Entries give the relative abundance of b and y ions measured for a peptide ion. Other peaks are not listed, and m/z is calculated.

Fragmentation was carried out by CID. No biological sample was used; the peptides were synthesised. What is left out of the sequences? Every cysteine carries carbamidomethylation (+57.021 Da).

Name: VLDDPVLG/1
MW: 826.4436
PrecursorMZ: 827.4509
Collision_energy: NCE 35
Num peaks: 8
385.24 120 y4
443.21 40 b4
500.27 20 y5
540.27 80 b5
615.30 10 y6
639.33 340 b6
728.38 20 y7
752.42 999 b7

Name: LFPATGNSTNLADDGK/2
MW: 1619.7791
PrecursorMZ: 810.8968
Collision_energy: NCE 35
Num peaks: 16
434.19 10 y4
505.23 20 y5
530.30 10 b5
618.31 10 y6
680.82 999 y14 2+
754.35 10 y15 2+
788.39 20 b8
833.40 10 y8
920.43 20 y9
1034.47 10 y10
1091.50 40 y11
1116.57 20 b11
1192.54 30 y12
1263.58 10 y13
1360.63 50 y14
1417.66 10 b14

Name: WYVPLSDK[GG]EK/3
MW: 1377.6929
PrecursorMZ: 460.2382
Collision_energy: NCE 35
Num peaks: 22
147.11 20 y1
259.65 40 y3 2+
276.16 90 y2
317.16 60 y4 2+
350.15 120 b2
360.68 340 y5 2+
417.22 120 y6 2+
449.22 999 b3
465.75 80 y7 2+
515.28 230 y8 2+
518.29 130 y3
546.27 190 b4
552.28 30 b8 2+
596.81 60 y9 2+
616.80 60 b9 2+
633.32 380 y4
659.36 120 b5
720.35 380 y5
746.39 20 b6
833.44 10 y6
861.41 10 b7
930.49 20 y7

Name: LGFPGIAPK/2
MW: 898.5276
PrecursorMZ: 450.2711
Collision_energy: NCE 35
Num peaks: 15
171.11 60 b2
244.17 60 y2
291.68 80 y6 2+
315.20 80 y3
318.18 260 b3
365.22 559 y7 2+
393.73 30 y8 2+
415.23 20 b4
428.29 20 y4
485.31 50 y5
582.36 999 y6
585.34 70 b6
656.38 60 b7
729.43 140 y7
786.45 130 y8

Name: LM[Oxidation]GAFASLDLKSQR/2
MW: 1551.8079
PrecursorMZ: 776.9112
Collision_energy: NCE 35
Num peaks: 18
318.15 71 b3
389.19 143 b4
390.21 500 y3
518.30 285 y4
536.25 143 b5
607.29 71 b6
618.34 71 y11 2+
631.39 785 y5
646.85 785 y12 2+
720.37 214 y13 2+
746.42 714 y6
859.50 357 y7
922.43 285 b9
946.53 999 y8
1017.57 928 y9
1163.61 143 b11
1164.64 714 y10
1292.70 500 y12

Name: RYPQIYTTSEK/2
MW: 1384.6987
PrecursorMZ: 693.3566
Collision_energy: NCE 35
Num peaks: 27
276.16 77 y2
320.17 90 b2
329.69 26 b5 2+
363.19 243 y3
364.68 26 y6 2+
411.22 77 b6 2+
417.22 38 b3
461.74 128 b7 2+
464.24 243 y4
485.25 13 y8 2+
512.27 38 b8 2+
533.77 26 y9 2+
545.28 205 b4
555.78 38 b9 2+
565.28 371 y5
615.31 13 y10 2+
658.37 602 b5
728.35 384 y6
821.43 692 b6
841.43 128 y7
922.48 435 b7
969.49 26 y8
1023.53 474 b8
1066.54 346 y9
1110.56 423 b9
1229.60 192 y10
1239.60 999 b10

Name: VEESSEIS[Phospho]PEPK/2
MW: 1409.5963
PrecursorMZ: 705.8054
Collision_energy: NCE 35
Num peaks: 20
229.12 40 b2
244.17 60 y2
358.16 30 b3
373.21 10 y3
445.19 40 b4
470.26 60 y4
483.71 30 y8 2+
532.22 30 b5
591.75 40 y10 2+
637.26 180 y5
656.27 999 y11 2+
661.27 120 b6
750.34 80 y6
774.35 50 b7
879.39 30 y7
941.35 10 b8
966.42 60 y8
1053.45 80 y9
1167.45 30 b10
1182.49 70 y10